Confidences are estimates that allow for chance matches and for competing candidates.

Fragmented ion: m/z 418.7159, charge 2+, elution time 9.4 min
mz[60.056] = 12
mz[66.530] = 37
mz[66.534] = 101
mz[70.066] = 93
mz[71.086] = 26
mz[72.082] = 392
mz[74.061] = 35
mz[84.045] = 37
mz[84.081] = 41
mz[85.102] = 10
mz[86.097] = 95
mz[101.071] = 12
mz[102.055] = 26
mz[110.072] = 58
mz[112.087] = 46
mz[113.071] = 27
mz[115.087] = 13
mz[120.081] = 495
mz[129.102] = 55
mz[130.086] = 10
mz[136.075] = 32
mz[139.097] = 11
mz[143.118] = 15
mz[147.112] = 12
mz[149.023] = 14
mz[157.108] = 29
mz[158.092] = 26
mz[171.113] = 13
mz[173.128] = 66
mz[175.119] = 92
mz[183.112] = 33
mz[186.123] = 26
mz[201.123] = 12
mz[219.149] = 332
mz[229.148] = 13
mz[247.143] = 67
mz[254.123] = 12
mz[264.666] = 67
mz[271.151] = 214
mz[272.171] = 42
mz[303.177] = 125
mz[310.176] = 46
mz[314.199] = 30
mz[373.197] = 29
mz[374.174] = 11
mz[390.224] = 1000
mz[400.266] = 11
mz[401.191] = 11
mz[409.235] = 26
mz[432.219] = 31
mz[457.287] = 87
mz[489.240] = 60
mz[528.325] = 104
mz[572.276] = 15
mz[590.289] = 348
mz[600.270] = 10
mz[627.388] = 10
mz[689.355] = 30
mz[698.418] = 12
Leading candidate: FVTGEAGR, 99%
Error: -1.9 ppm
Share of listed intensity explained: 48%
Bond coverage: 6 of 7
From protein: DUF4340 domain-containing protein (MXAN_0446, Q1DF57)
Taxon: Myxococcus xanthus
Neutral mass: 835.417 Da
Explained peaks:
  120.08 F immonium
  72.08 V immonium
  590.29 y6+
  219.15 a2+
  303.18 y3+
  175.12 y1+
  247.14 b2+
  173.13 int(VT-CO)
  489.24 y5+
  112.09 R-NH3 immonium
  84.05 E-H2O immonium
  74.06 T immonium
  183.11 int(VT-H2O)
  432.22 y4+
  689.36 y7+
  157.11 y1-H2O+
  158.09 y1-NH3+
  102.06 E immonium
  572.28 y6-H2O+
  201.12 int(VT)

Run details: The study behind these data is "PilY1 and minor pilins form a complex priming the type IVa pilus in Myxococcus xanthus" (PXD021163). The sample derives from Myxococcus xanthus DK 1622. Recorded for this sample: strain: DK1622 derivative. The peptides result from digestion with trypsin. Measured on Q Exactive.